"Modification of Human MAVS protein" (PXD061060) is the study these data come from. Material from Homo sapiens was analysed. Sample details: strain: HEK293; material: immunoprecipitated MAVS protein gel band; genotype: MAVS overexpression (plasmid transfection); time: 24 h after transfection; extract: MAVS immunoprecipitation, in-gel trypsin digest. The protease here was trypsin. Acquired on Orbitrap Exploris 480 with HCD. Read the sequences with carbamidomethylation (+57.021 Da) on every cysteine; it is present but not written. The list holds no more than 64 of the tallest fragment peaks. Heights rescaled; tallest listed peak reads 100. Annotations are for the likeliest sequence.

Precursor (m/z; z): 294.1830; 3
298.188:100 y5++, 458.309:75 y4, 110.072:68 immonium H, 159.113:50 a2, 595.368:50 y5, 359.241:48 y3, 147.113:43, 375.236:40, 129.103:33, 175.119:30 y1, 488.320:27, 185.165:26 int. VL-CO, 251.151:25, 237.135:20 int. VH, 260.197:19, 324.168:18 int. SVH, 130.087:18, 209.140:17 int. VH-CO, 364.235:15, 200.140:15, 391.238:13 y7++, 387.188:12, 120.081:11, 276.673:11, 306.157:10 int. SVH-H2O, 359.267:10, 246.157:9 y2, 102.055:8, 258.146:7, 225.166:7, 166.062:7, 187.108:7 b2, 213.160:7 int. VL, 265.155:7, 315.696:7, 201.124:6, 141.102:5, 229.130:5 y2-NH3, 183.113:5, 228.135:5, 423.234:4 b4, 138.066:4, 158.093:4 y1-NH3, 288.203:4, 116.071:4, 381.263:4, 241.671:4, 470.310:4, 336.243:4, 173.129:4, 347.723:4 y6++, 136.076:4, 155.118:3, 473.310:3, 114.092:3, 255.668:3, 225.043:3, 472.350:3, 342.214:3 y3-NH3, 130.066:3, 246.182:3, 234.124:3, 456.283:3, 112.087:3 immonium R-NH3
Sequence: VSVHVLAR
ID confidence: 99%
Mods: none | Molecular formula: C39H69N13O10 | Calculated mass: 879.5290 Da | Share of listed intensity explained: 58% | Backbone bonds with an ion: 7 of 7 | Organism: Homo sapiens | Precursor neutral mass: 879.527 Da | Residues whose order the peaks leave open: none